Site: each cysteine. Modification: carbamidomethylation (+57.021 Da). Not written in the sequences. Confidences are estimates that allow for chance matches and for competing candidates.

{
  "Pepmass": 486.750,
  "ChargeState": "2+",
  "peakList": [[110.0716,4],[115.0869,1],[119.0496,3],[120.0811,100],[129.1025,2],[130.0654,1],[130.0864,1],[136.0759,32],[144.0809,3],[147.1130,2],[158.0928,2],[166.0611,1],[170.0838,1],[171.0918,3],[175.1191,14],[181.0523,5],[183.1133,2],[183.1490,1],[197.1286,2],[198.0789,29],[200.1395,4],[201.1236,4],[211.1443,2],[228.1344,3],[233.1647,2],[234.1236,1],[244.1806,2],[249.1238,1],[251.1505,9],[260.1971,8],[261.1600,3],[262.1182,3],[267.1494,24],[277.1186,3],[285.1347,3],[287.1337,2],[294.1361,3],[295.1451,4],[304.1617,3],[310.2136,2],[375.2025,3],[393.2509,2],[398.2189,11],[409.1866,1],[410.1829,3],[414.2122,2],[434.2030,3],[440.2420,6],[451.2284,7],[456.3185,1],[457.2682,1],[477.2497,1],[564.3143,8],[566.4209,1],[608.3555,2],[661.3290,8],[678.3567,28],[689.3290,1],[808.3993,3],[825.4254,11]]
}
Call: FFNLFER (very strong, 99%)
Theoretical neutral mass: 971.4865 Da; Share of listed intensity explained: 60%; Bond coverage: 6 of 6; Observed mass: 971.485 Da
Annotation: immonium F at 120.08; y1-NH3 at 158.09; y1 at 175.12; internal-NL-CO at 200.14; internal-NL at 228.13; internal-LF-CO at 233.16; internal-FN-CO at 234.12; internal-FE-CO at 249.12; internal-LF at 261.16; internal-FN at 262.12; a2 at 267.15; internal-FE at 277.12; y2-NH3 at 287.13; b2 at 295.15; y2 at 304.16; internal-FNL at 375.20; b3 at 409.19; y3-NH3 at 434.20; y3 at 451.23; y4 at 564.31; y5-NH3 at 661.33; y5 at 678.36; y6-NH3 at 808.40; y6 at 825.43

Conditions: Species in the dataset: Spodoptera frugiperda and Trichoplusia ni. Experimental condition: strain: Sf21; material: cells; extract: tryptic peptides, high pH reversed-phase prefractionated; method: MaxQuant Andromeda peak list, HCD FTMS. Protein digestion was performed with trypsin. Multiply charged fragments may be listed at their singly charged m/z, since the data were charge-deconvoluted.